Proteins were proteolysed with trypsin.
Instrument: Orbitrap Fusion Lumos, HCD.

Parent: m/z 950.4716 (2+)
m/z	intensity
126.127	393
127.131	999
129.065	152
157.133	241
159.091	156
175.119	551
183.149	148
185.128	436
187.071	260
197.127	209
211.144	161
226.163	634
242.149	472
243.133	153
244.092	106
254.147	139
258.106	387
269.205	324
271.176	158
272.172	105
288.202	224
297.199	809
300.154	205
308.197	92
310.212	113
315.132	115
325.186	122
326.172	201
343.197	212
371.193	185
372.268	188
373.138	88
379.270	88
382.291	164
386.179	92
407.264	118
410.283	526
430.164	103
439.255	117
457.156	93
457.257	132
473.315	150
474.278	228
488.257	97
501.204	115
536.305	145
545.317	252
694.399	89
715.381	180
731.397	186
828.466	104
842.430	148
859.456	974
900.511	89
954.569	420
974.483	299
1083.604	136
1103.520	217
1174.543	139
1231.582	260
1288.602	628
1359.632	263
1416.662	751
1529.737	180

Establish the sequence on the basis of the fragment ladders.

The precursor is at m/z 950.4716, its charge is 2+, and its neutral mass is 1898.929 Da.

y series read C-terminus first; origin at water plus a proton (19.018):
y1 175.119: +156.101 = R
y2 288.202: +113.083 = L/I
y3 474.278: +186.076 = W
y4 545.317: +71.039 = A
y5 731.397: +186.080 = W
y6 859.456: +128.059 = Q
y7 974.483: +115.027 = D
y8 1103.520: +129.037 = E
y? 1231.582: +128.062 = tentatively Q, or A + G, order unknown
y? 1288.602: +57.020 = G
y? 1359.632: +71.030 = A
y? 1416.662: +57.030 = G
y? 1529.737: +113.075 = L/I
Subtracting the last y ion from MH+: 370.20 = residues left unassigned

b series read N-terminus first; origin at a proton (1.007):
b2 185.128: +184.121 = tentatively A + L/I, order unknown
b3 242.149: +57.021 = G
b4 371.193: +129.044 = E

Partial sequence: [184.121 Da]GELGAG[128.062 Da]EDQWAWLR. L is written for L/I.

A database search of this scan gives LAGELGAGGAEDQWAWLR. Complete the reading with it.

LA weighs 184.121, for the gap of 184.121.
GA weighs 128.059, for the gap of 128.062.
Calculated mass 1898.928 Da; observed 1898.929 Da.

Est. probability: 99%
Assignments:
- 129.07: AG internal
- 157.13: a2
- 159.09: Imm-W
- 175.12: y1
- 185.13: b2
- 187.07: GE internal
- 242.15: b3
- 243.13: EL internal
- 244.09: DQ internal
- 258.11: AGE internal
- 271.18: y2-NH3
- 288.20: y2
- 300.15: GEL internal
- 315.13: GGAE internal
- 343.20: a4
- 371.19: b4
- 386.18: QWA internal
- 457.26: y3-NH3
- 474.28: y3
- 545.32: y4
- 731.40: y5
- 842.43: y6-NH3
- 859.46: y6
- 974.48: y7
- 1103.52: y8
- 1231.58: y10
- 1288.60: y11
- 1359.63: y12
- 1416.66: y13
- 1529.74: y14